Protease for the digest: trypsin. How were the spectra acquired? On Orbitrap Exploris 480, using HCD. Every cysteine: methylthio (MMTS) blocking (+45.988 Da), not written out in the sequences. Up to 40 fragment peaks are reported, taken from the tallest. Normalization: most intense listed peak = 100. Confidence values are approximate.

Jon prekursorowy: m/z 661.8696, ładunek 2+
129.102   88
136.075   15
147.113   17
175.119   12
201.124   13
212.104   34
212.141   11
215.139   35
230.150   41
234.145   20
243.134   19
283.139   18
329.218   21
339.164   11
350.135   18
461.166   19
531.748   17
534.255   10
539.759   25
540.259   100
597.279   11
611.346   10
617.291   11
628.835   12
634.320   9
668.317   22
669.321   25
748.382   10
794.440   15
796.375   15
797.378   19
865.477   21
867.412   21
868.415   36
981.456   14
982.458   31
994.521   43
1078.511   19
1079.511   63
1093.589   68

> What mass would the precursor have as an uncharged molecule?
The expression (m/z − 1.00728) × 2 evaluates to 1321.725 Da.

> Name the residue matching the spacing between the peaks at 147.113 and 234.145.
It works out to 87.032, which fits serine (S) (residue mass 87.032).

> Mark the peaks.
129.10 y1-H2O
147.11 y1
212.14 b2-H2O
230.15 b2
234.15 y2
329.22 b3
611.35 y11++
794.44 y7
865.48 y8
994.52 y9
1093.59 y10

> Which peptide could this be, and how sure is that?
#1 TKVEAFQTAISK (confident, 99%)
Likely co-fragmented peptide: LEPNAQAQMYR, charge 2, m/z 660.82; its peaks: y1 175.12, b2 243.13, y4 597.28, y5 668.32, y6 796.38, y7 867.41, y8 981.46, y9 1078.51